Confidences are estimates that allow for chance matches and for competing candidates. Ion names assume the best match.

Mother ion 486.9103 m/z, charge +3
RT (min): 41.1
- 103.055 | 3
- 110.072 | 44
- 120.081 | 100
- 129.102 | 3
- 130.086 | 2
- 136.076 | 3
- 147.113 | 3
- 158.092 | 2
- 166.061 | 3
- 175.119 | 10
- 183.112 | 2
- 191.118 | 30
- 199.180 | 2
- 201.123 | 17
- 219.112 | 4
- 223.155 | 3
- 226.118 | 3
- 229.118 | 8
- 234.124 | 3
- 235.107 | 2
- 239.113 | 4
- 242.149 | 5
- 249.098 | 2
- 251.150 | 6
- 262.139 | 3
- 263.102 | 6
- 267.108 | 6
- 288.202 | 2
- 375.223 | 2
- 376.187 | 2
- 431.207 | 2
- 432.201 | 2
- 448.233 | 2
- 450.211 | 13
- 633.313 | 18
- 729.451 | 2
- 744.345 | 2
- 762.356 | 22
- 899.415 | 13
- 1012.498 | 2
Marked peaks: 175.119: y1 | 288.202: y2 | 448.233: y3 | 633.313: y5 | 762.356: y6 | 899.415: y7 | 450.211: y7++ | 1012.498: y8 | 219.112: b2 | 158.092: y1-NH3 | 431.207: y3-NH3 | 744.345: y6-H2O | 191.118: a2 | 201.123: internal-DL-CO | 223.155: internal-LH-CO | 229.118: internal-DL | 235.107: internal-FD-CO | 239.113: internal-HE-CO | 249.098: internal-HE-H2O | 251.150: internal-LH | 263.102: internal-FD | 267.108: internal-HE | 376.187: internal-FDL | 110.072: Imm-H | 120.081: Imm-F
Leading candidate: AFDLLHEGQC(+57.02)LR [very strong, 99%]
Modifications: carbamidomethylation on C10
Elemental formula: C63H99N19O19S
Calculated mass: 1457.7085 Da
Error: +0.4 ppm
Share of listed intensity explained: 89%
Backbone bonds with an ion: 8 of 11
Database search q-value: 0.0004
Measured neutral mass: 1457.709 Da
Order not fixed by the main ion series: A1-F2, D3-L4, G8-Q9

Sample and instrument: The peptides result from digestion with trypsin. Fragmented by HCD.